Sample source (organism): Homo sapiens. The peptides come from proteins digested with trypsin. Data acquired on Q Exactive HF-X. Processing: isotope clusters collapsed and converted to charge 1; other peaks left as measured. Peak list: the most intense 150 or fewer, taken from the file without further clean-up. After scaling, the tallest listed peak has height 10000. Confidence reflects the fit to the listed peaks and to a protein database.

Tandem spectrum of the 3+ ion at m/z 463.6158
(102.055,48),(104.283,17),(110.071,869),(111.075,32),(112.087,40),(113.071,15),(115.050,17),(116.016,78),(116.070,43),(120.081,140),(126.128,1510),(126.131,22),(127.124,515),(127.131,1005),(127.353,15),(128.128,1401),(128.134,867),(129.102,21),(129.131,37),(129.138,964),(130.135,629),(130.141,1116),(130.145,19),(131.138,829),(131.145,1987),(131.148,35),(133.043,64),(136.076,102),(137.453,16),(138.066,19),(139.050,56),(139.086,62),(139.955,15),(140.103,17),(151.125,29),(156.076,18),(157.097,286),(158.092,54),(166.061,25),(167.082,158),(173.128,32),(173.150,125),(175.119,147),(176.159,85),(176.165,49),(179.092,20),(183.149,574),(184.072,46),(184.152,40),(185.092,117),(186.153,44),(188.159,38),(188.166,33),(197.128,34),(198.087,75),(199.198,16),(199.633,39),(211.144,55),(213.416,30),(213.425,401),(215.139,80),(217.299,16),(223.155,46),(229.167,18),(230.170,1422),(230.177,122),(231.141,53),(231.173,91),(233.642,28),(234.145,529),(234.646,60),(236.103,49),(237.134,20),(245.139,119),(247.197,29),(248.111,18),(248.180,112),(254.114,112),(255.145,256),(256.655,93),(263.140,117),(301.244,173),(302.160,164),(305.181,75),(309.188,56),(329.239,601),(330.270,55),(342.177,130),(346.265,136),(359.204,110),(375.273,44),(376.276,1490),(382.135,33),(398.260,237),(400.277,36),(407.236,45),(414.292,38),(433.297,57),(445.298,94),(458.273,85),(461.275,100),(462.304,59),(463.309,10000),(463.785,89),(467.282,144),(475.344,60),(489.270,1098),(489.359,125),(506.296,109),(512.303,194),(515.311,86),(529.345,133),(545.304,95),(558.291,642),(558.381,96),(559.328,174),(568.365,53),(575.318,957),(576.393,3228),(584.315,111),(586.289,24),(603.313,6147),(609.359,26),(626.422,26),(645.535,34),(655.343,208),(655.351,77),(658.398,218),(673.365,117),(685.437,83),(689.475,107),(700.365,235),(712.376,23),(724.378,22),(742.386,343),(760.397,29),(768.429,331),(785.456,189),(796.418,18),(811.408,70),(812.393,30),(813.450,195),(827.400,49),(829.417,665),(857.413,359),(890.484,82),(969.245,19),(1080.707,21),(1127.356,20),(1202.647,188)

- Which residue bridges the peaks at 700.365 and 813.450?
  That is a gap of 113.085, so it matches leucine or isoleucine (L/I) (residue mass 113.084).

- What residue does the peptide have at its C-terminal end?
  It is lysine (K).

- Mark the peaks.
  376.28 y1 | 576.39 y3 | 689.48 y4 | 329.24 b1 | 489.27 b2 | 603.31 b3 | 700.37 b4 | 813.45 b5 | 445.30 y2-H2O | 223.16 y2-H2O^2 | 558.38 y3-H2O | 586.29 b3-NH3 | 796.42 b5-NH3 | 301.24 a1 | 461.28 a2 | 575.32 a3 | 785.46 a5 | 183.15 internal-PI-CO | 211.14 internal-PI | 133.04 C(cam) immonium | 230.17 cleaved tag | 126.13 reporter ion | 126.13 reporter ion | 127.12 reporter ion | 127.13 reporter ion | 128.13 reporter ion | 128.13 reporter ion | 129.13 reporter ion | 129.14 reporter ion | 130.14 reporter ion | 130.14 reporter ion | 130.15 reporter ion | 131.14 reporter ion | 131.15 reporter ion | 131.15 reporter ion | 184.15 internal-PI-CO M+1 | 231.17 cleaved tag M+1

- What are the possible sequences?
  (tmt)-VC(cam)NPIISK(tmt) [99%]

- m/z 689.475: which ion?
  m/z: 689.475 | Ion: y4 | Description: the last 4 residues (IISK), charge 1+